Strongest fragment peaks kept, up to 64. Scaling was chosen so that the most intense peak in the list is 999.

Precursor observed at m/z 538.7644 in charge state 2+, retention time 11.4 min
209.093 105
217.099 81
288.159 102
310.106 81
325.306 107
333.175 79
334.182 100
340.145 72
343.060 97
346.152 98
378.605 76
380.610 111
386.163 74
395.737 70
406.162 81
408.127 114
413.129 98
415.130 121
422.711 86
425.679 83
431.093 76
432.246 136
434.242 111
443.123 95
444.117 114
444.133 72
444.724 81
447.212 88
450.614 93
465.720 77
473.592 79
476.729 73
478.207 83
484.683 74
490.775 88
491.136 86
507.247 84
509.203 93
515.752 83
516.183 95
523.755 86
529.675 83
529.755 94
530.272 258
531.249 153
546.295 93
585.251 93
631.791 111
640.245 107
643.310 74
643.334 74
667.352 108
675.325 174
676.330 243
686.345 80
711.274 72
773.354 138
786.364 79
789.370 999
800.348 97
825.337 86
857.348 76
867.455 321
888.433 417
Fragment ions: 333.175 y3, 432.246 y4, 546.295 y5, 675.325 y6, 789.370 y7, 888.433 y8, 444.724 y8++, 288.159 b3, 531.249 b5, 529.755 precursor-H2O++
Peptide: TSVNENVDAK
Confidence: firm, 99%
Mods: none | Calculated monoisotopic mass: 1075.5146 Da | Precursor mass error: -0.3 ppm | Explained intensity: 30% | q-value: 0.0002 | Order not shown by the fragments: T1-S2, D8-K10

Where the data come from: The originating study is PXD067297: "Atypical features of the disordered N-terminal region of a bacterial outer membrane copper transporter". Source organism: Caulobacter vibrioides NA1000. Experimental condition: strain: NA1000; medium: PYE. Digested with trypsin. The peptides were measured on timsTOF Pro.